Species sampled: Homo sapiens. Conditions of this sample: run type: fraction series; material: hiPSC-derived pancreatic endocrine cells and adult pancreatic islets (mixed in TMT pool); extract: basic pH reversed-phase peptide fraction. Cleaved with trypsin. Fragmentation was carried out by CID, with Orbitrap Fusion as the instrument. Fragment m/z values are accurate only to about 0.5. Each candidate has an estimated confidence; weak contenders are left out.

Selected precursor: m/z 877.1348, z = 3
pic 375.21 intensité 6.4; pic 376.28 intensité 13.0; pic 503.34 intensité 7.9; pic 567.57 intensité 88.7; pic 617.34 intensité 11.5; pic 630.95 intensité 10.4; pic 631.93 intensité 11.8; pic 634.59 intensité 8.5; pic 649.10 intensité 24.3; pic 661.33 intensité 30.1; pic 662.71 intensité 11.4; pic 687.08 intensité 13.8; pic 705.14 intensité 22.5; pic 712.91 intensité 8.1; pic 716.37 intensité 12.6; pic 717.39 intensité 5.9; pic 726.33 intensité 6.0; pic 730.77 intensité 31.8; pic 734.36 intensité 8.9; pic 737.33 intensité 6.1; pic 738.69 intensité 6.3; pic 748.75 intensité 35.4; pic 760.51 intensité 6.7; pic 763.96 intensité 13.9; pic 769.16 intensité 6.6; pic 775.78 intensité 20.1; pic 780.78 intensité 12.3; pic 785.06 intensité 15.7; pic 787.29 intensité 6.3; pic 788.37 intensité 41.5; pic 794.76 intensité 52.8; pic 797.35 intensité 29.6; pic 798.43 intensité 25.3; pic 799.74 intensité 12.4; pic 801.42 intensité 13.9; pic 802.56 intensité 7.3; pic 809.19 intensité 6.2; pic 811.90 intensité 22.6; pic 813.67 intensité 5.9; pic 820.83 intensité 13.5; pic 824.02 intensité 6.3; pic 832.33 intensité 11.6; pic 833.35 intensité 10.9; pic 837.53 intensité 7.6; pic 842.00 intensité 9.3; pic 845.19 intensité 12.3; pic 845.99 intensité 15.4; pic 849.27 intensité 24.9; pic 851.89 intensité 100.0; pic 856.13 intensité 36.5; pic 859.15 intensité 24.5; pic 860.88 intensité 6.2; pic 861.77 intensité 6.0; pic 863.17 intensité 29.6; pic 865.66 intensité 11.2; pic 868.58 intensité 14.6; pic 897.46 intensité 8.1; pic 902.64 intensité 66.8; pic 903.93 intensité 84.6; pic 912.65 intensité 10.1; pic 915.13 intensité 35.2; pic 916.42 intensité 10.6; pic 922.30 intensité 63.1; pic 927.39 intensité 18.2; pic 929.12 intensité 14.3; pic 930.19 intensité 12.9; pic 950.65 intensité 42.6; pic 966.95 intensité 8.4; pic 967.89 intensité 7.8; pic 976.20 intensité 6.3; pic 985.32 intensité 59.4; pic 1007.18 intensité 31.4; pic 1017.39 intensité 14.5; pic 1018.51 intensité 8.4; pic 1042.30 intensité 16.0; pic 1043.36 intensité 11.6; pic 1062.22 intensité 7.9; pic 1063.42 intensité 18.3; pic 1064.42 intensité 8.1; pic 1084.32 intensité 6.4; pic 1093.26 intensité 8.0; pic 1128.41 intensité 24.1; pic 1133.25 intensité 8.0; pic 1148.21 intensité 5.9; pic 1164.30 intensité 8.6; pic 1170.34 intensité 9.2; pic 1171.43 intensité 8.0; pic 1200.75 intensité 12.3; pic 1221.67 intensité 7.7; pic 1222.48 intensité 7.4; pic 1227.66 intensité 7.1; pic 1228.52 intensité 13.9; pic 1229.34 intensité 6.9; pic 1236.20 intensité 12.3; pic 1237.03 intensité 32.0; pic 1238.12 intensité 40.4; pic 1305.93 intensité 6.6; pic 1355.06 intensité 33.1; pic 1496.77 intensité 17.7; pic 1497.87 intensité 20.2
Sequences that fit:
1. (+229.16)-SQTDK(+229.16)DYYQLQAILEAER: 0.99
PTMs: a TMT 6/10/11-plex tag on the N-terminus and a TMT 6/10/11-plex tag on K5
Formula: C110[13C]8H187N27[15N]2O38
Theoretical neutral mass: 2628.3801 Da
Error: +0.9 ppm
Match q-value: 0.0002
Source protein: Rho-associated protein kinase 1 (ROCK1, Q13464)
Taxon: Homo sapiens
Precursor neutral mass: 2628.383 Da
Order not fixed by the main ion series: S1-Q2, T3-D4, K5-D6, Y8-Q9, L10-Q11, L14-E15, A16-E17
Matched peaks: 375.21 is y3 | 617.34 is y5 | 801.42 is y7 | 1496.77 is y12 | 748.75 is y12 2+ | 985.32 is y14 2+ | 1093.26 is y16 2+ | 661.33 is b4 | 567.57 is b6 2+ | 649.10 is b7 2+ | 794.76 is b9 2+ | 915.13 is b11 2+ | 950.65 is b12 2+ | 1007.18 is b13 2+ | 1128.41 is b15 2+ | 1228.52 is b17 2+ | 976.20 is y14-H2O 2+ | 1148.21 is y17-H2O 2+ | 842.00 is b10-H2O 2+ | 730.77 is b8 2+ or y6 | 802.56 is y7 M+1 | 1497.87 is y12 M+1